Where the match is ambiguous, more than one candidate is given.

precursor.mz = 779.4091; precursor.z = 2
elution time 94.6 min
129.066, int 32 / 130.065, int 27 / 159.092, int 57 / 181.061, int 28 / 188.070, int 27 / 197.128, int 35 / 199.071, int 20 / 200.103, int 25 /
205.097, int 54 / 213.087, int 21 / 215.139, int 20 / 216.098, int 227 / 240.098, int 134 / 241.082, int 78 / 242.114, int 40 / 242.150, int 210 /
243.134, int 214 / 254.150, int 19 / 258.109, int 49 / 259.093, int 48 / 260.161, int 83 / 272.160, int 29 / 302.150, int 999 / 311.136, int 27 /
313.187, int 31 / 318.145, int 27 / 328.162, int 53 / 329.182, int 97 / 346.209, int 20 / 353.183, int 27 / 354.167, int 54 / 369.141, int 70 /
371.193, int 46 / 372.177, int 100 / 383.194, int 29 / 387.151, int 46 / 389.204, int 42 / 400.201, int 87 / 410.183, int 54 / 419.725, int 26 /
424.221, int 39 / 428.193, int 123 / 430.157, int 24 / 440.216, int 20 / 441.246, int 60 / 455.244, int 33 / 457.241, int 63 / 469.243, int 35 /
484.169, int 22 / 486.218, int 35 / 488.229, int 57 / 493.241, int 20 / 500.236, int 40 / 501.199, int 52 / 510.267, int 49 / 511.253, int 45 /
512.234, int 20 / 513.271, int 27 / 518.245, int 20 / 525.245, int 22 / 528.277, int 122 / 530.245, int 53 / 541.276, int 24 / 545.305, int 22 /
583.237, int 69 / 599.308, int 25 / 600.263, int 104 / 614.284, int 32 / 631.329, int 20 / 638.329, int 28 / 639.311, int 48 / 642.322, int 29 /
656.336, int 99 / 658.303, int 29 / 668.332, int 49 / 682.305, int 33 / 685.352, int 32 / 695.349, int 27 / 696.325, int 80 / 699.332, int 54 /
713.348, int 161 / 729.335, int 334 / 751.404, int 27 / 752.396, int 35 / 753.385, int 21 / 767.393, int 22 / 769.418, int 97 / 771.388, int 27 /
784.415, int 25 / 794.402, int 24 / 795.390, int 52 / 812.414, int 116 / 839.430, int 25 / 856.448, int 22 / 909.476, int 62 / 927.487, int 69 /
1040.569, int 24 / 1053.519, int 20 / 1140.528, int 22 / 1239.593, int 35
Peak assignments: 199.071 b2-NH3, 216.098 b2, 242.150 y2-H2O, 243.134 y2-NH3, 254.150 int(ISA-H2O), 260.161 y2, 272.160 int(ISA), 313.187 int(IQA), 328.162 int(QAQ), 329.182 b3, 369.141 int(EEQ-H2O), 371.193 y3-H2O, 372.177 y3-NH3, 387.151 int(EEQ), 389.204 y3, 440.216 b4-NH3, 441.246 int(QIQA), 457.241 b4, 500.236 y4-H2O, 510.267 b5-H2O, 511.253 b5-NH3, 518.245 y4, 528.277 b5, 631.329 y5, 638.329 b6-H2O, 639.311 b6-NH3, 656.336 b6, 751.404 b7-H2O, 752.396 b7-NH3, 769.418 b7, 771.388 y7-H2O, 839.430 b8-NH3, 856.448 b8, 909.476 b9-H2O, 927.487 b9, 1040.569 b10
Match: SQIQAQISALEEQL 0.99
Formula: C66H112N18O25
Calculated monoisotopic mass: 1556.8046 Da
Explained intensity: 36%
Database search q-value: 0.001
From protein: Keratin, type I cytoskeletal 10 (KRT10, P13645)
Location: 405-418
Protein's organism: Homo sapiens
Measured neutral mass: 1556.804 Da

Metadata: The sample analysed here came from Homo sapiens. The study determines cryo-EM structures of assembled TDP-43 filaments from prefrontal cortex of individuals with type A FTLD-TDP. Mass spectrometry of the sarkosyl-insoluble, pronase-treated filament fraction was used to identify post-translational modifications of assembled TDP-43. The two runs are STAGE-tip fractions of chymotryptic digests; there is no control group. Proteins were cut into peptides with chymotrypsin. Peptides were fragmented with HCD and the spectra were recorded on Orbitrap Eclipse.